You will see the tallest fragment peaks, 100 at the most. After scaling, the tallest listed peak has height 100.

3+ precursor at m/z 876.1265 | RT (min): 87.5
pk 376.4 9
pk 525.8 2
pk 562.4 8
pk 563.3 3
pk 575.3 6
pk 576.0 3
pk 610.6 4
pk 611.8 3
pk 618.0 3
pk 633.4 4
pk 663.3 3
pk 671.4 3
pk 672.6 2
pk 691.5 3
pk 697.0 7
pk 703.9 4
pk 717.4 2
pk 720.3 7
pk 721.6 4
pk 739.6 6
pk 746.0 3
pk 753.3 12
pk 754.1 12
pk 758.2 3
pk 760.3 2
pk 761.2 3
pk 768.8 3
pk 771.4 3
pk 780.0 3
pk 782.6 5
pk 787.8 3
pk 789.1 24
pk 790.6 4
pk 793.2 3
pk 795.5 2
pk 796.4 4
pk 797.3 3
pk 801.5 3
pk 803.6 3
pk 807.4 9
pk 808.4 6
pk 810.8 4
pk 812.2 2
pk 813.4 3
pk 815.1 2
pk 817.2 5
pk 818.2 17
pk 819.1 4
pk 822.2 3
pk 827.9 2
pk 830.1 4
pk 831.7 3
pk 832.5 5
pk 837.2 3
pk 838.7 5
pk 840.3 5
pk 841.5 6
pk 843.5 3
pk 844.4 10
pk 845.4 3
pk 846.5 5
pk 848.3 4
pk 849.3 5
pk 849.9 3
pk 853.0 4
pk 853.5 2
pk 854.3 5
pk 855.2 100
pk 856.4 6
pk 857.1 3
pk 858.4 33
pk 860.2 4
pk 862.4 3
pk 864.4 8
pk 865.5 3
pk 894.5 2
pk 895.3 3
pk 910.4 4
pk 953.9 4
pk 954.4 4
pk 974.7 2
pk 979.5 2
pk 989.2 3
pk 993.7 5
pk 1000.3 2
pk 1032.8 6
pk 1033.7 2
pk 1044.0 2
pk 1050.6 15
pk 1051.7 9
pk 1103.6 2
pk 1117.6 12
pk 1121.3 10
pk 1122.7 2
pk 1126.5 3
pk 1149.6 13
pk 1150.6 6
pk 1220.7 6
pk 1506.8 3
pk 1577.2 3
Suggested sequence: [TMT6plex]-LFTDSWAVAN[Deamidated]GLAGWSGTWK[TMT6plex]
Probability correct: 0.95
Mods: a TMT 6/10/11-plex tag on the N-terminus, deamidation on N10 and a TMT 6/10/11-plex tag on K20 | Chemical formula: C118[13C]8H182N26[15N]2O33 | Calculated monoisotopic mass: 2625.3633 Da | Bond coverage: 9 of 19 | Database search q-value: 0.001 | Neutral mass: 2625.358 Da | Order not fixed by the main ion series: L1-W6, A7-V8, N10-L12, A13-W15
Annotated peaks: {"376.4": "y1", "562.4": "y2", "563.3": "y2 iso1", "663.3": "y3", "703.9": "y11++", "720.3": "y4", "753.3": "b12++", "789.1": "y13++ or b13++", "807.4": "y5", "979.5": "b6", "1050.6": "y7 or b7", "1121.3": "y8", "1149.6": "b8", "1150.6": "b8 iso1", "1220.7": "b9"}

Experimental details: The sample is from Mus musculus. Experimental condition: strain: embryonic stem cells; material: cells; extract: CAPTURE2.0 biotin pull-down (biotinylated dCas9 with MIR-targeting sgRNAs). Proteolytic enzyme: trypsin. Measured on Orbitrap Eclipse (CID). Low-resolution MS/MS; allow 0.5 m/z on fragment masses.